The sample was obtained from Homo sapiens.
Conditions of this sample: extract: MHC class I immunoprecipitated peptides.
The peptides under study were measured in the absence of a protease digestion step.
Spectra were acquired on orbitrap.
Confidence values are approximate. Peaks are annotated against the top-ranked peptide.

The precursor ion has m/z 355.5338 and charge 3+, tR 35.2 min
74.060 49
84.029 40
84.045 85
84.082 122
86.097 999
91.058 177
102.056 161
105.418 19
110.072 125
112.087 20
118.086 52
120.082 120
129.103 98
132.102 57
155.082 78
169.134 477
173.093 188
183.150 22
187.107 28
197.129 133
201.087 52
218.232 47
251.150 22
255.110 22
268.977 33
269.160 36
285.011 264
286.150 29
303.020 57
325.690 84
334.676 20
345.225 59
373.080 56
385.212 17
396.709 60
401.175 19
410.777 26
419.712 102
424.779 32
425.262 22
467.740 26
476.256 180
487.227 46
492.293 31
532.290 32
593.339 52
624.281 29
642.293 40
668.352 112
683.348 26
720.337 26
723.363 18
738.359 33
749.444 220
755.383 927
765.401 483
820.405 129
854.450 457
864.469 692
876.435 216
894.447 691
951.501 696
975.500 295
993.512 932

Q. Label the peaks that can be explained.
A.
- 132.10: y1 +L
- 269.16: y2 +H
- 425.26: y3 +R
- 668.35: y5 +NE
- 334.68: y5²⁺
- 755.38: y6 +S
- 854.45: y7 +V
- 951.50: y8 +P
- 476.26: y8²⁺
- 251.15: y2-H2O
- 738.36: y6-NH3
- 467.74: y8-NH3²⁺
- 183.15: a2
- 487.23: internal SNER
- 683.35: internal PVSNER
- 84.05: imm E-H2O
- 86.10: imm L/I
- 102.06: imm E
- 110.07: imm H
- 112.09: imm R-NH3

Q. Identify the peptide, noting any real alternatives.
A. LPVSNERHL [very high, 99%]
Apparently also in the isolation window: AEDRTFARV (3+), giving y1 118.09, b2 201.09, y3 345.23, y4 492.29, y5 593.34, b6 720.34, y6 749.44, y7 864.47, y8 993.51